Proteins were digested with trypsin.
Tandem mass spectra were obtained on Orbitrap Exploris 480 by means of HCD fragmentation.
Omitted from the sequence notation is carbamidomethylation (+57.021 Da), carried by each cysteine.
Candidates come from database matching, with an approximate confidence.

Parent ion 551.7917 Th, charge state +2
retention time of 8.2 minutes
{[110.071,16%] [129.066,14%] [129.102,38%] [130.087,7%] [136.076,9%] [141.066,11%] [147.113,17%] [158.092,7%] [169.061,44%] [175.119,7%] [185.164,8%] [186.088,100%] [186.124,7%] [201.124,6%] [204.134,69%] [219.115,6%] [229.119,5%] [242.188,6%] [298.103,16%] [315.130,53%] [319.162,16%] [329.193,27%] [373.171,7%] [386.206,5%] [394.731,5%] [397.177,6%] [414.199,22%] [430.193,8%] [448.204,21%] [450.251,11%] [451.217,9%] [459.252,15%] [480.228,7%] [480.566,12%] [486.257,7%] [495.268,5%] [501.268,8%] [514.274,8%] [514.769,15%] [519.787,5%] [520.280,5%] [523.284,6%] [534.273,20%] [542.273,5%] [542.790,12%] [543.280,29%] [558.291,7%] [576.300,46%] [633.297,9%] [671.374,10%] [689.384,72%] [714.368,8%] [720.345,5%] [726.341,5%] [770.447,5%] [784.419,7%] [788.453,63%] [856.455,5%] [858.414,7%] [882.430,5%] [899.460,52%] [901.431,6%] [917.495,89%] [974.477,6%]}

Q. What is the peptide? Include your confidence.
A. GQEVIKEDGK
Reliability: very high, 99%
Also possible: none found

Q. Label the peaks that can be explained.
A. y(1)-H2O 129.102; y(1)-NH3 130.087; y(1) 147.113; a(2) 158.092; b(2)-NH3 169.061; b(2) 186.088; y(2)-H2O 186.124; int(EV-CO) 201.124; y(2) 204.134; int(EV) 229.119; int(IK) 242.188; b(3)-NH3 298.103; b(3) 315.130; y(3) 319.162; int(KED) 373.171; a(4) 386.206; y(7) 2+ 394.731; b(4)-NH3 397.177; b(4) 414.199; y(4)-H2O 430.193; y(4) 448.204; y(8) 2+ 459.252; int(IKED) 486.257; y(9)-H2O 2+ 514.274; y(9)-NH3 2+ 514.769; y(9) 2+ 523.284; p-H2O 2+ 542.790; p-NH3 2+ 543.280; y(5)-H2O 558.291; y(5) 576.300; y(6)-H2O 671.374; y(6) 689.384; y(7)-H2O 770.447; b(7) 784.419; y(7) 788.453; b(8)-NH3 882.430; y(8) 917.495

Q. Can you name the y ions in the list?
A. y1, y2, y3, y4, y5, y6, y7, y8 and y9.

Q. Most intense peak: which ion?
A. The peak at m/z 186.088 comes from b(2), that is, the first 2 residues (GQ), charge 1+.

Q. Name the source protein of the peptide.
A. Titin (Ttn, A2ASS6), residues 4848 to 4857.